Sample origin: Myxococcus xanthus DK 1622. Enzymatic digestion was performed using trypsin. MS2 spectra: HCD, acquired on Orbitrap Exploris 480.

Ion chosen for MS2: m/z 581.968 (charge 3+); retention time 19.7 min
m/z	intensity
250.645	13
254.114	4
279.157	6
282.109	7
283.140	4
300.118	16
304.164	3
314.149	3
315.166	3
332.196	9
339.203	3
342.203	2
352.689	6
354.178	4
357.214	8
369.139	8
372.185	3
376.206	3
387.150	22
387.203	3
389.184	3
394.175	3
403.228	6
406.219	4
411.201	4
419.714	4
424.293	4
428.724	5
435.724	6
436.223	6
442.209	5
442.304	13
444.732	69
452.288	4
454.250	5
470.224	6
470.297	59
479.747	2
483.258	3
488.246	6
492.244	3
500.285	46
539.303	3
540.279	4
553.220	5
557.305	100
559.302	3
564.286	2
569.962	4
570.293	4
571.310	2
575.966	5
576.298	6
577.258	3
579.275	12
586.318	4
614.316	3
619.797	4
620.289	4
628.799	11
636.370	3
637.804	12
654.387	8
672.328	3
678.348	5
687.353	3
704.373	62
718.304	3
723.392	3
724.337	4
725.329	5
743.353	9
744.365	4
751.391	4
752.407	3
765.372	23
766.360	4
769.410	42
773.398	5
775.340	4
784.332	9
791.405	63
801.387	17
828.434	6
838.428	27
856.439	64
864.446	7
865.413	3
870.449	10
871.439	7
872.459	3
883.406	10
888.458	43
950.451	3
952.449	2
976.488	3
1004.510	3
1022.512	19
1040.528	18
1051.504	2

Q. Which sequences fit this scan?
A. KVEIPSDSPSFGPANAK
Est. probability: 0.99

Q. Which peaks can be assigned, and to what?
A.
y5^2+ 250.645
y6^2+ 279.157
int. PSD-H2O 282.109
int. PAN 283.140
int. PSD 300.118
y3-NH3 315.166
y3 332.196
b3-H2O 339.203
int. VEI 342.203
y7^2+ 352.689
int. PANA 354.178
b3 357.214
b7-H2O^2+ 376.206
int. PSDS 387.150
y8-H2O^2+ 387.203
int. PSFG 389.184
y4 403.228
b8^2+ 428.724
y9-H2O^2+ 435.724
y9-NH3^2+ 436.223
a4 442.304
y9^2+ 444.732
b4-H2O 452.288
b4 470.297
y5-NH3 483.258
y10^2+ 488.246
y5 500.285
y6-NH3 540.279
y6 557.305
precursor-H2O^3+ 575.966
precursor-NH3^3+ 576.298
y13-H2O^2+ 628.799
b6-H2O 636.370
y13^2+ 637.804
b6 654.387
y7-NH3 687.353
y7 704.373
b7 769.410
y8-H2O 773.398
y8 791.405
b8-H2O 838.428
b8 856.439
y9-H2O 870.449
y9-NH3 871.439
y9 888.458
b10-H2O 1022.512
b10 1040.528
Looks chimeric with: TGHSWTNVVSVSSTER (3+), giving y2 304.164, y4 492.244, y5 579.275, y7 765.372, b7 784.332, y8 864.446, b8 883.406